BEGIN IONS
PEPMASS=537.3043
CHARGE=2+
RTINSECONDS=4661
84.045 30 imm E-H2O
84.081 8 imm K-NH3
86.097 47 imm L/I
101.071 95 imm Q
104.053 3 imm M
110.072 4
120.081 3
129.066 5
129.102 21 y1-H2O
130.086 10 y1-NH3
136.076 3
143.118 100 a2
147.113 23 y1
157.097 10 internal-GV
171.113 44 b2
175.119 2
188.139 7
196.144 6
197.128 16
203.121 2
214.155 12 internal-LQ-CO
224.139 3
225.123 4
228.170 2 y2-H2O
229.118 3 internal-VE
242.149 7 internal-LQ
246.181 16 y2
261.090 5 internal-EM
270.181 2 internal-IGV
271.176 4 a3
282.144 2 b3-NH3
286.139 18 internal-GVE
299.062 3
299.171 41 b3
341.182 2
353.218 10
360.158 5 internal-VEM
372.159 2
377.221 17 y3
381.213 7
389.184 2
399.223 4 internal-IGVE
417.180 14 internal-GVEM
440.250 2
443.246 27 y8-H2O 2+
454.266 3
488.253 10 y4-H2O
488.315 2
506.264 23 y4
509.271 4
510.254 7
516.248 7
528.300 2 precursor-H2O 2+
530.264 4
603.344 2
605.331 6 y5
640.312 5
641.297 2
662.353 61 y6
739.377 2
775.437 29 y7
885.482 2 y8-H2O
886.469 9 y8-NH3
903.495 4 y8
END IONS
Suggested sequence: GLQIGVEMVK (confidence 99%)
Chemical formula: C47H84N12O14S; Monoisotopic mass: 1072.5951 Da; Explained intensity: 86%; Bonds covered: 8 of 9; Source protein: Alanine--glyoxylate aminotransferase 2, mitochondrial (LOC127370292, A0A8C4HAX1); Taxon: Dicentrarchus labrax; Residues whose order the peaks leave open: G1-L2

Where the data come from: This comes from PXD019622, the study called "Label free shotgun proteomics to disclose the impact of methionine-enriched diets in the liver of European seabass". The analysed material came from Dicentrarchus labrax. Experimental condition: material: liver; time: 85 days of feeding. The proteins had been digested by trypsin. What were the spectra measured on? Q Exactive.